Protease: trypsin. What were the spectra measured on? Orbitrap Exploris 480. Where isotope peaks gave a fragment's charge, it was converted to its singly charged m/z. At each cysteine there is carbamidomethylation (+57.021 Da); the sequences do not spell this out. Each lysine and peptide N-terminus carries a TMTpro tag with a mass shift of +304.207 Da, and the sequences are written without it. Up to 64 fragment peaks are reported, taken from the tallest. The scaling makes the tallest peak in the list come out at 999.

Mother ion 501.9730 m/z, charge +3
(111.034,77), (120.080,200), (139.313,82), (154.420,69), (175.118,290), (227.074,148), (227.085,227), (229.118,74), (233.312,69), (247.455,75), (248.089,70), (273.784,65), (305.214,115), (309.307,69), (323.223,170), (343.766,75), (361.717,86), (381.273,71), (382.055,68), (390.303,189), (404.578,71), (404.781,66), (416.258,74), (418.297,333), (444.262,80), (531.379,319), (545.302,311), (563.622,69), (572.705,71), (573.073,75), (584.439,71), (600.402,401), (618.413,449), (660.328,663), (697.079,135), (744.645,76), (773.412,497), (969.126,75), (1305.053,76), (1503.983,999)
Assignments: [(175.118, "y1 +R"), (416.258, "y3 +QL"), (545.302, "y4 +E"), (660.328, "y5 +D"), (773.412, "y6 +L"), (418.297, "b1 +I"), (531.379, "b2 +L"), (618.413, "b3 +S"), (600.402, "b3-H2O"), (390.303, "a1"), (229.118, "internal-LD"), (305.214, "whole tag")]
Sequence: ILSLLDEQLR, probability 99%
PTMs: only the fixed ones
Elemental formula: C61[13C]7H119N15[15N]2O20
Mass error: -1.4 ppm
Cleavages seen: 8 of 9
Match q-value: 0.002
Stretches of unproven order: Q8-L9